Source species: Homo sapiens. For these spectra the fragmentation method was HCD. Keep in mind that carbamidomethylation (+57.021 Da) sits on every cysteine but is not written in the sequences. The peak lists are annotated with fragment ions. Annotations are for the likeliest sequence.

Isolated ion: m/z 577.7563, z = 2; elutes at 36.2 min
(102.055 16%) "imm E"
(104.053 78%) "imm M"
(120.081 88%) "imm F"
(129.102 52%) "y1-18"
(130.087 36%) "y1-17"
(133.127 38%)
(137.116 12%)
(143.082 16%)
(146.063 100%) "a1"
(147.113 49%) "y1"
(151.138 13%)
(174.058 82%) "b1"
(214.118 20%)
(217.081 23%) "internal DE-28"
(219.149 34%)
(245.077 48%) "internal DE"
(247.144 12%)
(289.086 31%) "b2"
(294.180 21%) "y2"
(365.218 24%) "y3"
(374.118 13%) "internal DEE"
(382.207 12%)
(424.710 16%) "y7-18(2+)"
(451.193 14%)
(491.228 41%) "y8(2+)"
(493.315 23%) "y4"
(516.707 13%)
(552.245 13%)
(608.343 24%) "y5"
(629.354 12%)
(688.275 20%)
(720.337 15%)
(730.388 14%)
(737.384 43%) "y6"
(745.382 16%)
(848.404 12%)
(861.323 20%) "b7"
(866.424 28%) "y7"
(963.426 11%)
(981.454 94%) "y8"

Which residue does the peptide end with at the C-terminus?
K, lysine.

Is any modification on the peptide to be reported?
Yes, specifically acetylation on the N-terminus.

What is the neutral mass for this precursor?
Mass (neutral) 1153.498 Da, computed as (m/z − 1.00728) × 2.

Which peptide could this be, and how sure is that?
(+42.01)-MDEEDKAFK (firm)